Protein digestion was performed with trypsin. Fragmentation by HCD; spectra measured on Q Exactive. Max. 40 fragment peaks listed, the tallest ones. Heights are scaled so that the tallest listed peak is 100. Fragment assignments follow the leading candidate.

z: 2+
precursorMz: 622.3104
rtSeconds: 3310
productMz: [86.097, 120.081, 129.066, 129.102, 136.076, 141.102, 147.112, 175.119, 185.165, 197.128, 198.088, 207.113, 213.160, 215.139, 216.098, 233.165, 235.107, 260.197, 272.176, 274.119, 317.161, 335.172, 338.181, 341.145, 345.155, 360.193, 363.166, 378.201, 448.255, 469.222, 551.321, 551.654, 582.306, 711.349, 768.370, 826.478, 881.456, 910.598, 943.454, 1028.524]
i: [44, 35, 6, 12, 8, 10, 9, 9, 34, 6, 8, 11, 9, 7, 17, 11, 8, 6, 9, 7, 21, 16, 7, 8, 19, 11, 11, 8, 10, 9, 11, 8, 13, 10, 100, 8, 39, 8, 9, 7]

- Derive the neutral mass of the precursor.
  Evaluating 2 × (m/z − 1.00728) gives 1242.606 Da.

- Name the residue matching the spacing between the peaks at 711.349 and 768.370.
  A difference of 57.021 is observed; it matches glycine (G), residue mass 57.021.

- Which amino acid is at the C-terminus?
  Arginine, i.e. R.

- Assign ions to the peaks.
  y1 +R = 175.119, y2 +Y = 338.181, y3 +M = 469.222, y4 +L = 582.306, y5 +E = 711.349, y6 +G = 768.370, y7 +I = 881.456, y8 +F = 1028.524, b2 +AG = 129.066, b3 +S = 216.098, b4 +F = 363.166, b3-H2O = 198.088, b4-H2O = 345.155, a4 = 335.172, int SF-CO = 207.113, int SF = 235.107, immonium L/I = 86.097, immonium F = 120.081, immonium Y = 136.076

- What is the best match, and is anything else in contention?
  AGSFIGELMYR, probability 99%

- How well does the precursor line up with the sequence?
  m/z (calc) = 622.3106; error = -0.4 ppm.